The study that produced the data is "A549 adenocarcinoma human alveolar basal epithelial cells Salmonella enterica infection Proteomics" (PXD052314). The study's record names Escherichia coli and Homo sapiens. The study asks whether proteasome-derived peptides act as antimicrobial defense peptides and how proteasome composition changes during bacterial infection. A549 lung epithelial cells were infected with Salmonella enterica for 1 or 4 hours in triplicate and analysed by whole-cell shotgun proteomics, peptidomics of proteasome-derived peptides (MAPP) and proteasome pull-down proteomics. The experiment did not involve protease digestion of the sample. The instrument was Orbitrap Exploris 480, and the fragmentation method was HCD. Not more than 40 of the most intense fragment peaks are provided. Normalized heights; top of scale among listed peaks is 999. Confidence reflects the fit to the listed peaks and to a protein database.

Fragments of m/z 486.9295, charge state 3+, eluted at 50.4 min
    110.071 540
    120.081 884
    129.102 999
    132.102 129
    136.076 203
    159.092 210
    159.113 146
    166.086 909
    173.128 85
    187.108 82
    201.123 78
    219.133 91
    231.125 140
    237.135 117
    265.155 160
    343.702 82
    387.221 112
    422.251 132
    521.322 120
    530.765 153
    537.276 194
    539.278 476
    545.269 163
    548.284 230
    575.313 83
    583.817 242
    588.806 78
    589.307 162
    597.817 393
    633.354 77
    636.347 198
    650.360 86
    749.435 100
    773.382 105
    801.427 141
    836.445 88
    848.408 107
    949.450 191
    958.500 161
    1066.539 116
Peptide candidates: {"KTEWLDGKHVVF": "99%"}
Molecular formula: C69H103N17O18; Mass error: -0.0 ppm; Matched intensity: 56%; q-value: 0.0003; From protein: Peptidyl-prolyl cis-trans isomerase A (PPIA, P62937); Species: Homo sapiens; Precursor neutral mass: 1457.767 Da
Ion assignments: y1 at 166.09, imm. F at 120.08, imm. H at 110.07, b9-H2O(2+) at 539.28, b10(2+) at 597.82, b9(2+) at 548.28, imm. W at 159.09, b4 at 545.27, b10-NH3(2+) at 589.31, b8 at 958.50, y2 at 265.16, y7 at 801.43, int. GKHV at 422.25, int. HV at 237.14, b6 at 773.38, y6(2+) at 343.70, b10-H2O(2+) at 588.81